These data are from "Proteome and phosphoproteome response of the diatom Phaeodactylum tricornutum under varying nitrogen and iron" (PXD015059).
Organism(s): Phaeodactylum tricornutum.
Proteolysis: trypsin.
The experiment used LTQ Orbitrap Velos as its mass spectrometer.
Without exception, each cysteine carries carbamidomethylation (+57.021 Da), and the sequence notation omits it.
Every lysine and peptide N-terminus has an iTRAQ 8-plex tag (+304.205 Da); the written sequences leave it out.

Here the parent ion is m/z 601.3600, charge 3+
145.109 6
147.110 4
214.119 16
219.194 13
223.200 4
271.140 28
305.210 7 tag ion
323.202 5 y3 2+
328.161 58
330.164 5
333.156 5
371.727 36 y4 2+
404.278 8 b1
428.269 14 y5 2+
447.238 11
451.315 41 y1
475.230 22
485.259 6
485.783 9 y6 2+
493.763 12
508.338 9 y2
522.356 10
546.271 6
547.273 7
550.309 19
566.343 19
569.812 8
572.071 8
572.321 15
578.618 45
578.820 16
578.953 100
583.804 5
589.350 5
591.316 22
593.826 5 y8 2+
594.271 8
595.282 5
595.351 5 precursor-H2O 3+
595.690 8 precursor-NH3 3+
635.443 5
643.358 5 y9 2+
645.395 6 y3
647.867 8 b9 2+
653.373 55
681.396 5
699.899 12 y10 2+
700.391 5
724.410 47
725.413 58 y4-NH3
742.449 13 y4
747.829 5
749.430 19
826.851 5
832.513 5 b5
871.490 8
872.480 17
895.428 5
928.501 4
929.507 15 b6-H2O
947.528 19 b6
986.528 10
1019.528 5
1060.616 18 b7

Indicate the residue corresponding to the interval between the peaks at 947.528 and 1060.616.
Measured gap 113.088 versus residue mass 113.084: a match to leucine or isoleucine (L/I).

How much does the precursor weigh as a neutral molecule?
Evaluating 3 × (m/z − 1.00728) gives 1801.058 Da.

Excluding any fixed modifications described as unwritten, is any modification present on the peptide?
None to report.

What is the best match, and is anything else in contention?
1. VIVTDDLPHGK [99%]

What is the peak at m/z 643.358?
At m/z 643.358: y9 2+, corresponding to the last 9 residues (VTDDLPHGK), charge 2+.

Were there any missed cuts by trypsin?
Zero missed sites.

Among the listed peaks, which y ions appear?
y1, y2, y3, y4, y5, y6, y8, y9 and y10.